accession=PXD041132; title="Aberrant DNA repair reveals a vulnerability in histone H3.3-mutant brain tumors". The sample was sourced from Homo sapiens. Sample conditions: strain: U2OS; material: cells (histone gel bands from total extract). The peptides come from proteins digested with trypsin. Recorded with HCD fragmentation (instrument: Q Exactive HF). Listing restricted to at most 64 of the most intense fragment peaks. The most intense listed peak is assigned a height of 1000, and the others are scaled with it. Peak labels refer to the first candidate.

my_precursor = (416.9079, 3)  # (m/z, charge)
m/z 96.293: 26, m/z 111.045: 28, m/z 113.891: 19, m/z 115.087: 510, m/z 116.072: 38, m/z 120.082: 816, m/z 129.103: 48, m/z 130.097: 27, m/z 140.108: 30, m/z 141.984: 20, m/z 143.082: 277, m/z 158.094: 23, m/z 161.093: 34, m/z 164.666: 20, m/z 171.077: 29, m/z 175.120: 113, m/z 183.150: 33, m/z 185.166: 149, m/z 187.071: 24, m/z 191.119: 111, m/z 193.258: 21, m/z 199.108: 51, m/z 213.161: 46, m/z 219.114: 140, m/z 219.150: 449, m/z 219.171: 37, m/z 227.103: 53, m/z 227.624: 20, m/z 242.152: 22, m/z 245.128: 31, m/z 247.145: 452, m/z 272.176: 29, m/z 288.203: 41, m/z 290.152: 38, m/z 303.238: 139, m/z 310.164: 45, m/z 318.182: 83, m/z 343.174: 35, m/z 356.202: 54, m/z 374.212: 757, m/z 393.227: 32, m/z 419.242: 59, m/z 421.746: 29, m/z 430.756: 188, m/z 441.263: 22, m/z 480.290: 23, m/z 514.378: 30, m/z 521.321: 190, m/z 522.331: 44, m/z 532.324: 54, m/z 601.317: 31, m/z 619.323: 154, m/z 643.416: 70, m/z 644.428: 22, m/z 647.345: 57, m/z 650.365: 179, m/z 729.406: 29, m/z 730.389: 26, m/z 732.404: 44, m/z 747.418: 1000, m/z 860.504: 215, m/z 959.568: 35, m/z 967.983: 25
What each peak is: 521.321 = y_4; 650.365 = y_5 +E; 747.418 = y_6 +P; 374.212 = y_6^2; 860.504 = y_7 +L; 430.756 = y_7^2; 959.568 = y_8 +V; 480.290 = y_8^2; 143.082 = b_2 +AA; 290.152 = b_3 +F; 129.103 = y_1-H2O; 729.406 = y_6-H2O; 730.389 = y_6-NH3; 421.746 = y_7-H2O^2; 115.087 = a_2; 185.166 = internal VL-CO; 191.119 = internal AF-CO; 199.108 = internal PE-CO; 213.161 = internal VL; 219.114 = internal AF; 219.150 = internal FV-CO; 227.103 = internal PE; 247.145 = internal FV; 318.182 = internal AFV; 601.317 = internal PEFAR; 120.082 = F immonium
Suggested sequence: AAFVLPEFARK
ID confidence: 0.99
Precursor mass error: -0.6 ppm | Explained intensity: 79% | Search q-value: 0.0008 | Protein's organism: Homo sapiens | Neutral mass: 1247.702 Da | Residues whose order the peaks leave open: F8-K11